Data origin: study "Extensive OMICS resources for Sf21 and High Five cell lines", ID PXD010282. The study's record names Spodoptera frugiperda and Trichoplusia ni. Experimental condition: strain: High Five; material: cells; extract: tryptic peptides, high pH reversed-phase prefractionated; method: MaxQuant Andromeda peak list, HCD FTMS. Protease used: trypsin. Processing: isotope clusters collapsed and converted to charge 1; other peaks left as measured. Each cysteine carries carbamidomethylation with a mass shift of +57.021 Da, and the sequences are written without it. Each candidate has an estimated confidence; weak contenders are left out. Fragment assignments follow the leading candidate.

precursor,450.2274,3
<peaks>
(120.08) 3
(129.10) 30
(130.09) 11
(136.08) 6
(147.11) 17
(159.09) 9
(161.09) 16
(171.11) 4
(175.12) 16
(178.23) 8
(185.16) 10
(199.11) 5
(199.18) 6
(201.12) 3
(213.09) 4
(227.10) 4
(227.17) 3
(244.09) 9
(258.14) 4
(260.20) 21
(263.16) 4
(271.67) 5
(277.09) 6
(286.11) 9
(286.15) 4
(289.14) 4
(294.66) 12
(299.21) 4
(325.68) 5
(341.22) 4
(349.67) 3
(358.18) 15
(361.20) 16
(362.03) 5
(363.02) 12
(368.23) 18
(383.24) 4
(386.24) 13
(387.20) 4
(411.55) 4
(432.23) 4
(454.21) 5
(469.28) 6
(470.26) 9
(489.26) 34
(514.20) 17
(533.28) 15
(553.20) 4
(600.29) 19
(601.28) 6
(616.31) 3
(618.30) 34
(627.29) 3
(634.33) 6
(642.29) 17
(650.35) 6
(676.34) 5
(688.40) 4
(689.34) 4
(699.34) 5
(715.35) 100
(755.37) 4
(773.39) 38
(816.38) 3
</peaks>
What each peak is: 159.09 (immonium W) | 171.11 (internal GI) | 175.12 (y1) | 199.11 (internal TP) | 201.12 (internal IS) | 227.10 (internal PE) | 258.14 (b5-H2O^2) | 299.21 (b3) | 349.67 (y5-NH3^2) | 358.18 (y5^2) | 361.20 (y2) | 368.23 (b4-H2O) | 386.24 (b4) | 469.28 (b5-CH4SO) | 489.26 (y3) | 533.28 (b5) | 600.29 (y4-H2O) | 616.31 (b6-H2O) | 618.30 (y4) | 634.33 (b6) | 715.35 (y5)
Top hit: KGISM(ox)TPEQWR (prob. 99%)
Error: -0.1 ppm; Cleavages seen: 8 of 10; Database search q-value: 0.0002; Protein match: RNA polymerase II transcriptional coactivator-like (LOC113502871, A0A7E5WI86); Position in protein: 119-129; Organism: Trichoplusia ni; Observed mass: 1347.660 Da